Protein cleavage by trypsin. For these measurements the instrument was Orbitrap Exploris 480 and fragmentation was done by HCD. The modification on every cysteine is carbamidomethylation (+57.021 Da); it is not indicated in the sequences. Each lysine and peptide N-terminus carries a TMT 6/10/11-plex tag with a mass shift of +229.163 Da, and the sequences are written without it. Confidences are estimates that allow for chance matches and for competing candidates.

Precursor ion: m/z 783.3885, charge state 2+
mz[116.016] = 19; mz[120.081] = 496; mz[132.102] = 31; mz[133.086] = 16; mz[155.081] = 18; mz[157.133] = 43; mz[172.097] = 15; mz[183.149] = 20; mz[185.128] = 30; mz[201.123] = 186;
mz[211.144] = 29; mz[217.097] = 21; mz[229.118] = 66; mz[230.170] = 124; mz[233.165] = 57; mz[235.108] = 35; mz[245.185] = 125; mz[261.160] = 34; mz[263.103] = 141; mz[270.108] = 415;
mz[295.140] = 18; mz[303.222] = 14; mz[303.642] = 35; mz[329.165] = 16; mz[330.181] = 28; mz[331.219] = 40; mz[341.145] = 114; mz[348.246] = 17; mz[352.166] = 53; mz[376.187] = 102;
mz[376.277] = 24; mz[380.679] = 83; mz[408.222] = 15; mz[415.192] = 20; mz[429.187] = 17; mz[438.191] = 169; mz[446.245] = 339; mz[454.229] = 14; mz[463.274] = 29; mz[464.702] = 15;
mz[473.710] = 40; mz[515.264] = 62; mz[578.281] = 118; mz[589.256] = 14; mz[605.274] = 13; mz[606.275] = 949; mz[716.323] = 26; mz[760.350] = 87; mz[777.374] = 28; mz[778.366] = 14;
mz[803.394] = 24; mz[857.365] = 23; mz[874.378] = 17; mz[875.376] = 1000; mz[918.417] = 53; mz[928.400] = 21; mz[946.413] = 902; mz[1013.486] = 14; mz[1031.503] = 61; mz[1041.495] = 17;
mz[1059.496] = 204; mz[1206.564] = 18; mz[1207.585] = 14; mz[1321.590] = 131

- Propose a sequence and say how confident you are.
  TDCPGDALFDLL
Estimated probability: 99%
Could also be: none found

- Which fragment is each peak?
  y1 = 132.102 | y2 = 245.185 | b1 = 331.219 | b2 = 446.245 | b3 = 606.275 | b5 = 760.350 | b6 = 875.376 | b7 = 946.413 | b8 = 1059.496 | b9 = 1206.564 | b10 = 1321.590 | b6-H2O = 857.365 | b7-H2O = 928.400 | b8-H2O = 1041.495 | a1 = 303.222 | a3 = 578.281 | a7 = 918.417 | a8 = 1031.503 | int PG = 155.081 | int AL-CO = 157.133 | int AL = 185.128 | int DL-CO = 201.123 | int DL = 229.118 | int LF-CO = 233.165 | int FD-CO = 235.108 | int LF = 261.160 | int FD = 263.103 | int PGD = 270.108 | int PGDA = 341.145 | int LFD = 376.187 | int PGDAL = 454.229 | imm F = 120.081 | whole tag = 230.170

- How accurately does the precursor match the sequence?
  The theoretical m/z is 783.3896, which gives an error of -1.4 ppm.

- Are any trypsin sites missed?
  No missed cleavages.

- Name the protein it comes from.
  N-acetylmuramoyl-L-alanine amidase (PGLYRP2, Q96PD5), residues 528 to 539.

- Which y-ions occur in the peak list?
  y1 and y2.